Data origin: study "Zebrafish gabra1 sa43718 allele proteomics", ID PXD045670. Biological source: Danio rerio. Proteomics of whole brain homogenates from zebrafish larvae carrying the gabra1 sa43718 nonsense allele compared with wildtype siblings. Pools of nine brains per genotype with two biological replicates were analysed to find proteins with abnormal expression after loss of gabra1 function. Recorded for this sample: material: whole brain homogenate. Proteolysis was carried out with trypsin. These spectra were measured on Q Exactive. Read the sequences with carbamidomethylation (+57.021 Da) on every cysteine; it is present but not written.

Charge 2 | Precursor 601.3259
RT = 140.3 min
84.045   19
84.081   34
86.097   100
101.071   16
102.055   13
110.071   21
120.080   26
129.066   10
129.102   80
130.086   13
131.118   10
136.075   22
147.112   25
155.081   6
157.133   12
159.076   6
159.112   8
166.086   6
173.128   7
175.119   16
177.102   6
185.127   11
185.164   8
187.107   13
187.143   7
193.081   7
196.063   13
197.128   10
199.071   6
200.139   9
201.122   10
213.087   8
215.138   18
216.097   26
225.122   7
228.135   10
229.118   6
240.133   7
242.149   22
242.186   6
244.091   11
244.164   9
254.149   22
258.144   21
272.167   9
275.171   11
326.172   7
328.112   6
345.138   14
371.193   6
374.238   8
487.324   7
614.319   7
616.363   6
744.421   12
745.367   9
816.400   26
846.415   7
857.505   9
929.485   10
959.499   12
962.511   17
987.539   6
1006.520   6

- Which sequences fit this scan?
  TNELQELVQK - 99%

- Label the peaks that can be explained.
  84.045,Imm-E-H2O
84.081,Imm-K-NH3
86.097,Imm-L/I
101.071,Imm-Q
102.055,Imm-E
129.102,y1-H2O
130.086,y1-NH3
147.112,y1
199.071,b2-NH3
216.097,b2
258.144,y2-NH3
275.171,y2
328.112,b3-NH3
345.138,b3
371.193,int. ELQ
374.238,y3
487.324,y4
616.363,y5
744.421,y6
857.505,y7